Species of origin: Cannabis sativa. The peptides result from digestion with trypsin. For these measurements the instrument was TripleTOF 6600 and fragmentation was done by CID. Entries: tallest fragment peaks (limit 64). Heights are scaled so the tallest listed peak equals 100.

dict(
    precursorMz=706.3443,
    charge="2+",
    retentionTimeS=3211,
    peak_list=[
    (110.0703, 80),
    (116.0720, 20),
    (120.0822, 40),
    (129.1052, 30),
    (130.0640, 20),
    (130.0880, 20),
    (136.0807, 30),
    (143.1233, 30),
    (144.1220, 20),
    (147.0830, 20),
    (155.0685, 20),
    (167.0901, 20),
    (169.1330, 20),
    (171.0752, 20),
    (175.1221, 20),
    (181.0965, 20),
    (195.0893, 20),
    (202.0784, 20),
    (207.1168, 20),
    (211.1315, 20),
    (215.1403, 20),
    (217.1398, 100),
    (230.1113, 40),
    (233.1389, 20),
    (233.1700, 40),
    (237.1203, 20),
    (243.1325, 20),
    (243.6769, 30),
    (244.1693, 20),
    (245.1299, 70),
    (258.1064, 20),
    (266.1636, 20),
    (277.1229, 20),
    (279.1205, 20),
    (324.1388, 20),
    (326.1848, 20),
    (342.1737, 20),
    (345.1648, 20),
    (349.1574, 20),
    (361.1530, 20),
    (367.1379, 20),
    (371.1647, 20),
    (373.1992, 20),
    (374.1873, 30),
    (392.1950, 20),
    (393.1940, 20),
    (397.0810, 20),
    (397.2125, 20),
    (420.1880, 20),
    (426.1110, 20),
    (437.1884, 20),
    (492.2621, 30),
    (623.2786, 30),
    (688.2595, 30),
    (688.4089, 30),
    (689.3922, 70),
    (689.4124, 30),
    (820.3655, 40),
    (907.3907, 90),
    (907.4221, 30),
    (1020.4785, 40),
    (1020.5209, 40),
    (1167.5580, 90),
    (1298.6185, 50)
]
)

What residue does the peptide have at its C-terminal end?
R (arginine).

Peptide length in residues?
Number of residues: 11.

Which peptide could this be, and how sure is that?
IMFLSTYYSMR (prob. 99%)

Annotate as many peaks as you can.
175.1221 y1; 393.1940 y3; 820.3655 y6; 907.3907 y7; 1020.4785 y8; 1167.5580 y9; 245.1299 b2; 392.1950 b3; 374.1873 b3-H2O; 217.1398 a2; 120.0822 Imm-F

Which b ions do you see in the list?
b2 and b3.